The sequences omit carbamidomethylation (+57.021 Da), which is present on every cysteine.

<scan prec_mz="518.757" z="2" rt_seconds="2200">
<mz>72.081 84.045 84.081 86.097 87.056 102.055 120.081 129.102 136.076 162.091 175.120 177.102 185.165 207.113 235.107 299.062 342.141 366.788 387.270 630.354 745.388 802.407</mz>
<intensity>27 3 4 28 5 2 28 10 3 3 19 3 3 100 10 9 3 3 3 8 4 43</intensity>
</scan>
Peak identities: y1 +R = 175.120, y3 +VL = 387.270, y5 +NE = 630.354, y6 +D = 745.388, y7 +G = 802.407, b2 +SF = 235.107, a2 = 207.113, imm(V) = 72.081, imm(E-H2O) = 84.045, imm(L/I) = 86.097, imm(N) = 87.056, imm(E) = 102.055, imm(F) = 120.081
Peptide: SFGDNEVLR
Confidence: secure, 99%
Could also be: n/a
Mods: none
Elemental formula: C44H69N13O16
Theoretical neutral mass: 1035.4985 Da
Share of listed intensity explained: 87%
Observed mass: 1035.499 Da
Residues the ladder does not order: S1-F2, N5-E6, V7-L8

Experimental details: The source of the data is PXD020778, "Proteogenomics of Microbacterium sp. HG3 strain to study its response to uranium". Sample species: Microbacterium sp. The proteins had been digested by trypsin. Run on Q Exactive HF.